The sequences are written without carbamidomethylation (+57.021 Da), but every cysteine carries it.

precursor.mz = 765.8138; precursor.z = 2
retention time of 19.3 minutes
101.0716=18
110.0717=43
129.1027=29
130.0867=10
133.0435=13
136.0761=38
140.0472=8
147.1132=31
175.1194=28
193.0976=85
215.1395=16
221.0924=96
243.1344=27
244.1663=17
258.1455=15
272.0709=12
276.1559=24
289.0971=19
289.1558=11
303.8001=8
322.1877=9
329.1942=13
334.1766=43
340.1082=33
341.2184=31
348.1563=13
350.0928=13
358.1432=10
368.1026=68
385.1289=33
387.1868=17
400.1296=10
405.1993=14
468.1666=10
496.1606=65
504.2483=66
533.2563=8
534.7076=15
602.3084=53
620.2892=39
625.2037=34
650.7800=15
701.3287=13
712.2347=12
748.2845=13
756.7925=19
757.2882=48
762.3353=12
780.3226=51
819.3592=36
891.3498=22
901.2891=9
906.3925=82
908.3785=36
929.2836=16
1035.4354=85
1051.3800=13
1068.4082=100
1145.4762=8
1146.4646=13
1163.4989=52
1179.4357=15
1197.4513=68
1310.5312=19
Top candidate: GYLECQCSQEEK
Match probability: 99%
Modified residues: only the fixed ones
Precursor mass error: +0.3 ppm
Share of listed intensity explained: 46%
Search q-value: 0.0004
Ions assigned: y1 (147.11), y2 (276.16), y3 (405.20), y4 (533.26), y5 (620.29), y6 (780.32), y7 (908.38), y8 (1068.41), y8++ (534.71), y9 (1197.45), y10 (1310.53), b2 (221.09), b3 (334.18), y1-H2O (129.10), y1-NH3 (130.09), y2-H2O (258.15), y3-H2O (387.19), y7-NH3 (891.35), y8-NH3 (1051.38), y9-H2O (1179.44), a2 (193.10), internal LE-CO (215.14), internal LE (243.13), internal CQ (289.10), imm(Q) (101.07), imm(C(cam)) (133.04), imm(Y) (136.08)

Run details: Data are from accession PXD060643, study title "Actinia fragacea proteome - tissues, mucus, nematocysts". Organism of origin: Actinia fragacea. The digesting enzyme was trypsin. Precursors were fragmented using HCD; instrument: Q Exactive HF.